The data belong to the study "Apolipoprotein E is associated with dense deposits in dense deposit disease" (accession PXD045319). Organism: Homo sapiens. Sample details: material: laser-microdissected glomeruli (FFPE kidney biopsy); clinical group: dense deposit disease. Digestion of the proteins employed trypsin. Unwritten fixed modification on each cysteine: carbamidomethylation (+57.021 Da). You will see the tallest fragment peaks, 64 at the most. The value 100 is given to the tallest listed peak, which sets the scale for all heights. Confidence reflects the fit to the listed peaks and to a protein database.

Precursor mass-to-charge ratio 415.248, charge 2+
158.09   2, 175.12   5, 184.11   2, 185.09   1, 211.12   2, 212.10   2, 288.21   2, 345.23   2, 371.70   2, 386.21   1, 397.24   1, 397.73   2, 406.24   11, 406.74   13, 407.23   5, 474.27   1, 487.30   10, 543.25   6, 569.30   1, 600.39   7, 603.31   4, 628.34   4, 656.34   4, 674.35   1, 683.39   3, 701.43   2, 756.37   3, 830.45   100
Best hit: QTISRPK
Conf.: 99%
Modifications: none
Molecular formula: C35H64N12O11
Bonds covered: 4 of 6
Residues the ladder does not order: S4-P6
Explained peaks: b2-H2O (212.10), p-H2O++ (406.24), p-NH3++ (406.74), y4 (487.30), b5-NH3 (569.30), y5 (600.39), b6 (683.39), y6 (701.43)